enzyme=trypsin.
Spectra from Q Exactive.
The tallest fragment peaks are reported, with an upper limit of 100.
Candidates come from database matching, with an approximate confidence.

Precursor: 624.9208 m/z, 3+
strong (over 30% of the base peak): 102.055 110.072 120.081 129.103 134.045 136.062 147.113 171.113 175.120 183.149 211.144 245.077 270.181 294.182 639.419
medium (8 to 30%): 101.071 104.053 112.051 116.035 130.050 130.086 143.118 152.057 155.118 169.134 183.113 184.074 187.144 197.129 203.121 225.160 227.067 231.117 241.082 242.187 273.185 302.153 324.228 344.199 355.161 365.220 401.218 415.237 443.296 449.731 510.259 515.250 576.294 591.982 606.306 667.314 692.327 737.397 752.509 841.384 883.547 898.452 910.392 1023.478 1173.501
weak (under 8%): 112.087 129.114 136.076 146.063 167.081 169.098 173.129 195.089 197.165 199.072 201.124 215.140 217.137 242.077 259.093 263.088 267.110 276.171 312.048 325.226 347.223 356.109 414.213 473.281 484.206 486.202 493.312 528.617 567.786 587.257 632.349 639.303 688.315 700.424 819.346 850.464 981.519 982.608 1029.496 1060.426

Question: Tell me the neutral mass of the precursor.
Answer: With 1.00728 as the proton mass, (m/z − 1.00728) × 3 = 1871.741 Da.

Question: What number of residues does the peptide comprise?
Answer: 16 residues.

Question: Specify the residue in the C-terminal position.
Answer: D, aspartate.

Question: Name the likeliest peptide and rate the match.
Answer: PLLNGHHEMLS(+79.97)GDEED
Estimated confidence: secure, 99%
Runners-up: none in contention

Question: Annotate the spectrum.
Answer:
* 134.045 = y1 +D
* 263.088 = y2 +E
* 211.144 = b2 +PL
* 324.228 = b3 +L
* 632.349 = b6 +NGH
* 898.452 = b8 +HE
* 449.731 = b8(2+)
* 1029.496 = b9 +M
* 515.250 = b9(2+)
* 116.035 = y1-H2O
* 245.077 = y2-H2O
* 606.306 = b11-H3PO4(2+)
* 692.327 = b13-H3PO4(2+)
* 183.149 = a2
* 102.055 = imm(E)
* 104.053 = imm(M)
* 110.072 = imm(H)